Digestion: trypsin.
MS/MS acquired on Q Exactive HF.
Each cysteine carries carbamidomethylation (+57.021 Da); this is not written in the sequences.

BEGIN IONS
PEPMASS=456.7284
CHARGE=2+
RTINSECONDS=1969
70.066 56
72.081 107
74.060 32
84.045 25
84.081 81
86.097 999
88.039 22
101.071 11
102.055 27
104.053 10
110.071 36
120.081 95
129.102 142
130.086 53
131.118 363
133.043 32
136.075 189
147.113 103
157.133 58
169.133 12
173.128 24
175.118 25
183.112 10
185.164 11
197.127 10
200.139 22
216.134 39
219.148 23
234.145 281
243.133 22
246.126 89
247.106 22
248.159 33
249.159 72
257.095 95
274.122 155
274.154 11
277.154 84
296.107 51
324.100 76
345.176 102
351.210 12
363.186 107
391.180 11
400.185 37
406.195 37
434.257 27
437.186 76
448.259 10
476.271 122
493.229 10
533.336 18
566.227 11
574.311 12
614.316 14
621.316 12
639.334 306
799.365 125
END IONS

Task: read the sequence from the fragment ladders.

Since the precursor at m/z 456.7284 has charge 2+, its neutral mass is 911.442 Da.

Starting from water plus a proton (19.018), the y series reads from the C-terminus:
y1 147.113: +128.095 = K
y2 234.145: +87.032 = S
y3 363.186: +129.041 = E
y4 476.271: +113.085 = L/I
y5 639.334: +163.063 = Y
y6 799.365: +160.031 = C(+57.02)
Going from the last y ion to the whole peptide (MH+): 113.08 = L/I

b series read N-terminus first; origin at a proton (1.007):
b2 274.122: +273.115 = a gap that may be C(+57.02) + L/I, or S + W (this step gives no order)
b3 437.186: +163.064 = Y

For the matched peptide, LCYLESK, the calculated mass is 911.442 Da. The ladders do not distinguish L from I.

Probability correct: 99%
Matched peaks: 84.045: imm(E-H2O), 84.081: imm(K-NH3), 86.097: imm(L/I), 102.055: imm(E), 129.102: y1-H2O+, 130.086: y1-NH3+, 133.043: imm(C(cam)), 136.075: imm(Y), 147.113: y1+, 216.134: y2-H2O+, 234.145: y2+, 243.133: int(LE), 246.126: a2+, 249.159: int(YL-CO), 274.122: b2+, 277.154: int(YL), 296.107: int(CY-CO), 324.100: int(CY), 345.176: y3-H2O+, 363.186: y3+, 391.180: y6-H2O++, 400.185: y6++, 406.195: int(YLE), 437.186: b3+, 476.271: y4+, 493.229: int(YLES), 566.227: int(CYLE), 639.334: y5+, 799.365: y6+